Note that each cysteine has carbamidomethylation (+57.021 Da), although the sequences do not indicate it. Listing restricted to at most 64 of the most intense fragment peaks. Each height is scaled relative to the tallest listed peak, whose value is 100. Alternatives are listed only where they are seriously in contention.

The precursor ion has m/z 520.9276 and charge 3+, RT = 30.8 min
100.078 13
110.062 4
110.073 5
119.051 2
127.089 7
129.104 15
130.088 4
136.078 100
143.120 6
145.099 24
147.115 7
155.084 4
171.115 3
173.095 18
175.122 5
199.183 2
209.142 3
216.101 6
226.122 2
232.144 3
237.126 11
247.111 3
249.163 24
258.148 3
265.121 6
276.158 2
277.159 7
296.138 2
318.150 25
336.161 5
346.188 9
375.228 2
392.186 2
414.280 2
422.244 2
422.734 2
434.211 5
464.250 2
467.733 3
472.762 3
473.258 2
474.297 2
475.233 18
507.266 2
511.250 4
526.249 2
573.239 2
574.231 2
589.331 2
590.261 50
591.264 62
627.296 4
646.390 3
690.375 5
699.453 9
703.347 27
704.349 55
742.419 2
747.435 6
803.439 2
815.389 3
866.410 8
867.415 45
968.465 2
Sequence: VASHMTPM[Oxidation]TDVVEK
Estimated probability: 0.90
Runners-up: none
Chemical formula: C65H109N17O23S2
Monoisotopic mass: 1559.7324 Da
Mass error: +18.3 ppm
Matched intensity: 10%
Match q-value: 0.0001
Organism: Brochothrix thermosphacta
Residues the ladder does not order: V1-A2, H4-M5, P7-M8
Marked peaks:
100.078 13 n/a
110.062 4 n/a
110.073 5 immonium H
119.051 2 n/a
127.089 7 n/a
129.104 15 y1-H2O
130.088 4 y1-NH3
136.078 100 n/a
143.120 6 a2
145.099 24 n/a
147.115 7 y1
155.084 4 n/a
171.115 3 b2
173.095 18 n/a
175.122 5 n/a
199.183 2 n/a
209.142 3 n/a
216.101 6 n/a
226.122 2 n/a
232.144 3 n/a
237.126 11 n/a
247.111 3 n/a
249.163 24 n/a
258.148 3 b3
265.121 6 n/a
276.158 2 y2
277.159 7 n/a
296.138 2 n/a
318.150 25 n/a
336.161 5 n/a
346.188 9 n/a
375.228 2 y3
392.186 2 n/a
414.280 2 n/a
422.244 2 n/a
422.734 2 n/a
434.211 5 n/a
464.250 2 n/a
467.733 3 y8^2
472.762 3 n/a
473.258 2 n/a
474.297 2 y4
475.233 18 n/a
507.266 2 n/a
511.250 4 n/a
526.249 2 b5
573.239 2 n/a
574.231 2 n/a
589.331 2 y5
590.261 50 n/a
591.264 62 n/a
627.296 4 b6
646.390 3 n/a
690.375 5 y6
699.453 9 n/a
703.347 27 n/a
704.349 55 n/a
742.419 2 n/a
747.435 6 n/a
803.439 2 n/a
815.389 3 n/a
866.410 8 n/a
867.415 45 n/a
968.465 2 n/a
Likely also present: ATYLDENGR, charge 2, m/z 519.75; its peaks: b2 173.095, y1 175.122, y2 232.144, b3 336.161, y3 346.188, y4 475.233, y5 590.261, y6 703.347, y7 866.410

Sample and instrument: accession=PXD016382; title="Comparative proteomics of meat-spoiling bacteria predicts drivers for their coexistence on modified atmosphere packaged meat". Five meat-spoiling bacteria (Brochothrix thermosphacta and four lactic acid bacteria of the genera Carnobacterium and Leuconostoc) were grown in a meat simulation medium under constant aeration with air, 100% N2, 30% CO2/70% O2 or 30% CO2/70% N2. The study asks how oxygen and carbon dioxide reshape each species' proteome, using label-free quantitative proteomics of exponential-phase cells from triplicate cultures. Sample details: material: bacterial cells; medium: meat simulation medium; time: exponential growth phase. Proteins were digested with trypsin. MS/MS on Q Exactive HF-X, fragmentation by HCD.